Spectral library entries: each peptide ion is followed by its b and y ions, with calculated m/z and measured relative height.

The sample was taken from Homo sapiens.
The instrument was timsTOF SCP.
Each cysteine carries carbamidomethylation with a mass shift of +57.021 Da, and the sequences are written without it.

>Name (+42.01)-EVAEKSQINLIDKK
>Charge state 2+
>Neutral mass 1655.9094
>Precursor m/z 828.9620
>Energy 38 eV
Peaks
342.166 [47] <b3>
390.235 [100] <y3>
503.319 [30] <y4>
616.403 [86] <y5>
730.446 [53] <y6>
927.478 [60] <b8>
1041.521 [36] <b9>
1154.605 [49] <b10>

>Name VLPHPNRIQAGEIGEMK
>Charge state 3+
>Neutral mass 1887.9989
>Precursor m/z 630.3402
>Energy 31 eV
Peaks
278.153 [23] <y2>
407.196 [26] <y3>
407.738 [52] <b7^2>
447.271 [36] <b4>
464.217 [48] <y4>
464.280 [52] <b8^2>
481.734 [53] <y9^2>
563.828 [27] <b10^2>
577.301 [30] <y5>
656.860 [5] <b12^2>
713.402 [38] <b13^2>
721.875 [89] <y13^2>
741.912 [60] <b14^2>
763.365 [27] <y7>
790.404 [48] <y14^2>
806.434 [56] <b15^2>
834.403 [28] <y8>
838.930 [100] <y15^2>
871.954 [25] <b16^2>
895.473 [29] <y16^2>
962.461 [8] <y9>
1075.545 [37] <y10>

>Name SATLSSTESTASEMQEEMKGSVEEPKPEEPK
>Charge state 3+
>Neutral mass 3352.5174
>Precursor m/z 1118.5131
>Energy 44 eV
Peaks
373.208 [61] <y3>
460.240 [57] <b5>
599.304 [76] <y5>
648.320 [100] <b7>
777.362 [63] <b8>
824.451 [67] <y7>
1195.048 [56] <y21^2>
1447.650 [56] <y26^2>

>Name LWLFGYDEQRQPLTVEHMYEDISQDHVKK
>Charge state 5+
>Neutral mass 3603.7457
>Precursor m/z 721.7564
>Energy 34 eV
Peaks
300.171 [68] <b2>
413.255 [70] <b3>
421.230 [100] <y7^2>
626.362 [56] <y5>
754.421 [64] <y6>
979.967 [86] <y16^2>
1361.670 [61] <y11>
1494.711 [23] <y24^2>

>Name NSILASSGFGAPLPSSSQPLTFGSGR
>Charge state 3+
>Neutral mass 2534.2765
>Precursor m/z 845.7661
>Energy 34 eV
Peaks
315.166 [49] <b3>
376.194 [5] <y4>
417.727 [100] <y8^2>
428.250 [75] <b4>
499.287 [33] <b5>
624.310 [31] <y6>
660.831 [65] <y13^2>
730.373 [56] <b8>
737.394 [43] <y7>
765.899 [61] <y15^2>
834.447 [47] <y8>
1005.500 [23] <b11>
1223.601 [40] <y12>

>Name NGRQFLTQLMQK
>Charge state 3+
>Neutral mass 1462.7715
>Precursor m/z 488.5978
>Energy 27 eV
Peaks
275.171 [69] <y2>
328.173 [75] <b3>
406.212 [100] <y3>
456.231 [13] <b4>
519.296 [84] <y4>
603.300 [46] <b5>
647.354 [43] <y5>
675.372 [66] <y11^2>
716.384 [38] <b6>
748.402 [100] <y6>
817.432 [18] <b7>
945.490 [64] <b8>